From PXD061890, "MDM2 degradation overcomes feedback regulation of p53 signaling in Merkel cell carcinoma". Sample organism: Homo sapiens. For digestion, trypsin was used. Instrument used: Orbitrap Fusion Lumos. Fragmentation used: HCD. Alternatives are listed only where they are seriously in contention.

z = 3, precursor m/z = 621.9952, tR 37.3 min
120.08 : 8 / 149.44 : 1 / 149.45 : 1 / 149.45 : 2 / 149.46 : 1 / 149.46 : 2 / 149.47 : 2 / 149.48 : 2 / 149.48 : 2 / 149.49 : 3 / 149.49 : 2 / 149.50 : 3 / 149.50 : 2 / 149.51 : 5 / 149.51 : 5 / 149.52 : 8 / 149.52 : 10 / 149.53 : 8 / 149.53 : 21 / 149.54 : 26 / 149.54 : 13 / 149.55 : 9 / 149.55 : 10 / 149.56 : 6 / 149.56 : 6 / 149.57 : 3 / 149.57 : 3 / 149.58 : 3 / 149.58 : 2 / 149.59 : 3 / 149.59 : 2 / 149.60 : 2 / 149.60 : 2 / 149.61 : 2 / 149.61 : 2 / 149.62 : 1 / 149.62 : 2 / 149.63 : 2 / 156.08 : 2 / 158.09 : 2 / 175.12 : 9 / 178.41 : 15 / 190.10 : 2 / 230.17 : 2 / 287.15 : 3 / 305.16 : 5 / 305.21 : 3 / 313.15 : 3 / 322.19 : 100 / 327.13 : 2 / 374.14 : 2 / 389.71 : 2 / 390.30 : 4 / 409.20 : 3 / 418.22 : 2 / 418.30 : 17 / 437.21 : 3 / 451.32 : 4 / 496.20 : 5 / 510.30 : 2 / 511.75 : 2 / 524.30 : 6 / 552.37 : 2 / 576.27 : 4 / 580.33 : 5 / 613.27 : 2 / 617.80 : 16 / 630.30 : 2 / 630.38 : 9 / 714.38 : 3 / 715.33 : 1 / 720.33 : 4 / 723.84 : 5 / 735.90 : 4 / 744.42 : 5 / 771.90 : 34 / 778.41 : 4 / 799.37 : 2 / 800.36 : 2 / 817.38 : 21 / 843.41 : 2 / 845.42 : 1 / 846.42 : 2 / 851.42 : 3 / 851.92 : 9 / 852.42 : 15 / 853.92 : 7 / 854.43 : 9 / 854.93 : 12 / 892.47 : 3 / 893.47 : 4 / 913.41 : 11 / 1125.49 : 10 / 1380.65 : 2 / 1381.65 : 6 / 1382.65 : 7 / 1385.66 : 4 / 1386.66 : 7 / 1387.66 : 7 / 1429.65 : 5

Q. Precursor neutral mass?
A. From (m/z − 1.00728) × 3 we get 1862.964 Da.

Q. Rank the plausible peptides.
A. [TMTpro]-LPDNFRPPGEDFR
Match probability: 99%
Alternatives: none in contention

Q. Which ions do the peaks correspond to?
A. 175.12: y1, 322.19: y2, 437.21: y3, 720.33: y6, 817.38: y7, 409.20: y7^2, 617.80: y10^2, 723.84: y12^2, 418.30: b1, 630.38: b3, 744.42: b4, 524.30: b6^2, 714.38: b10^2, 771.90: b11^2, 158.09: y1-17, 305.16: y2-17, 799.37: y7-18, 800.36: y7-17, 1429.65: y12-17, 715.33: y12-17^2, 390.30: a1, 327.13: PDN internal, 418.22: NFR internal, 496.20: PPGED internal, 630.30: PDNFR internal, 120.08: immonium F, 305.21: cleaved tag